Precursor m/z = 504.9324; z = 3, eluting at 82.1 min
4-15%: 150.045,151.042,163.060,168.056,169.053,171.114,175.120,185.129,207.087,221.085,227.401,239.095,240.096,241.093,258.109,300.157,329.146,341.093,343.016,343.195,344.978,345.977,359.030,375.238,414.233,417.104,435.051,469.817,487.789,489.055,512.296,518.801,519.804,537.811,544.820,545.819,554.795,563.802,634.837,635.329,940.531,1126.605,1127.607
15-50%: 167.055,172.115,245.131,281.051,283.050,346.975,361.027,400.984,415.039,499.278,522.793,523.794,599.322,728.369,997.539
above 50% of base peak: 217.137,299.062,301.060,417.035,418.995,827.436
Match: MLAAEGLVESHSIR
Chance of being right: 99%
Elemental formula: C64H109N19O21S | Mass error: -0.8 ppm | Explained intensity: 30% | Backbone bonds with an ion: 10 of 13 | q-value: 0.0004 | From protein: Replicative DNA helicase (dnaB, A0A0H2ZNF7) | Protein positions: 251-264 | Observed mass: 1511.775 Da | Order taken from the database: M1-L2, S12-I13
Assigned peaks: 175.12 -> y1 | 217.14 -> a2 | 245.13 -> b2 | 258.11 -> AEG internal | 300.16 -> EGL internal | 329.15 -> AAEG internal | 375.24 -> y3 | 499.28 -> y9^2+ | 512.30 -> y4 | 554.80 -> y10-H2O^2+ | 563.80 -> y10^2+ | 599.32 -> y5 | 634.84 -> y12^2+ | 728.37 -> y6 | 827.44 -> y7 | 940.53 -> y8 | 997.54 -> y9 | 1126.61 -> y10

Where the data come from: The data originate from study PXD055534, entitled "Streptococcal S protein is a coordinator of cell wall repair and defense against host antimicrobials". The origin of the sample is Streptococcus pneumoniae D39. Cells grown in C+Y to OD600 0.2, detergent lysis and sonication, GFP-Trap pull-down; on-bead miST digestion (deoxycholate, chloroacetamide, Trypsin/LysC), SCX desalting; LC-MS/MS on Orbitrap Exploris 480. The digestion used trypsin. MS/MS acquired on Orbitrap Exploris 480.